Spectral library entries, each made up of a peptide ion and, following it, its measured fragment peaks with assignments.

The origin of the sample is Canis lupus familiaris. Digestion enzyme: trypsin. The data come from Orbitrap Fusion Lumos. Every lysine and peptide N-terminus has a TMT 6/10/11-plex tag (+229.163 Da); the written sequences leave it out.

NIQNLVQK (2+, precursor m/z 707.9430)
-----
• 104.809  2.7%
• 105.004  2.7%
• 106.460  2.6%
• 110.071  6.3%
• 110.187  2.7%
• 111.654  3.6%
• 114.332  2.7%
• 117.965  2.9%
• 119.432  2.9%
• 124.646  3.2%
• 132.160  3.2%
• 136.076  4.8%
• 144.096  3.8%
• 159.091  3.9%
• 159.407  4.0%
• 173.149  9.7%
• 175.119  7.6%
• 176.159  4.8%
• 204.350  4.3%
• 217.628  4.0%
• 230.158  5.3%
• 230.170  100.0% cleaved tag
• 234.186  4.5%
• 243.110  4.9% internal-QN
• 247.196  4.8%
• 313.243  5.6%
• 316.219  8.8% a1
• 329.241  4.8%
• 344.213  34.7% b1
• 369.469  4.6%
• 376.276  44.0% y1
• 401.731  4.7%
• 429.301  14.7% a2
• 433.297  5.2%
• 436.104  4.9%
• 457.297  22.0% b2
• 487.309  9.6% y2-NH3
• 504.334  40.2% y2
• 523.997  9.1%
• 545.314  10.0%
• 555.328  8.7%
• 585.356  16.9% b3
• 592.345  6.0%
• 603.404  20.0% y3
• 699.401  16.8% b4
• 699.429  19.3% prec-NH3²⁺
• 700.317  5.2%
• 716.487  12.3% y4
• 784.486  6.5% a5
• 812.483  33.0% b5
• 830.528  17.1% y5
• 860.448  8.1%
• 911.552  25.1% b6
• 958.591  14.1% y6
• 1039.617  8.9% b7
• 1071.675  7.3% y7
• 1185.719  6.4%
• 1241.678  5.1%
• 1242.737  6.9%
• 1256.773  8.0%
• 1259.765  15.7%
-----
Conf.: very strong